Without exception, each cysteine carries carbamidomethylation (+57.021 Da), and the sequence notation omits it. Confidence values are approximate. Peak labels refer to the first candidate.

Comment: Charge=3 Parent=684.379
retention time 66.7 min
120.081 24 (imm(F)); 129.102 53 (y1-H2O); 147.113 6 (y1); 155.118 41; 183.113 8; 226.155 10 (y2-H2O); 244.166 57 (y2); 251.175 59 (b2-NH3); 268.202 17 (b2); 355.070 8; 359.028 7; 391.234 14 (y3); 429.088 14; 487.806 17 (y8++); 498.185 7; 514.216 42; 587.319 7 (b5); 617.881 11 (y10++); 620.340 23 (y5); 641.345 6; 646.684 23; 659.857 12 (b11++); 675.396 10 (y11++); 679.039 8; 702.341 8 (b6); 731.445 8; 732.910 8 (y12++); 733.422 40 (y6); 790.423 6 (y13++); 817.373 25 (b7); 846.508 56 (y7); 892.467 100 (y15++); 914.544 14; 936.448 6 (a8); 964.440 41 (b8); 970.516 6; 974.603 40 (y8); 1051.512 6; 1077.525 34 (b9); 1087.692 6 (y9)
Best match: (+26)-IKGFDDDFIKLLTQFPK
Certainty: fair
Neutral mass: 2050.115 Da

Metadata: The biological source of the sample is Caenorhabditis elegans. Sample details: treatment: BS3 cross-linking; dose: 0.5 mM BS3; extract: in-gel trypsin digest of cross-linked bands. Digested with trypsin. Data acquired on Orbitrap Ascend.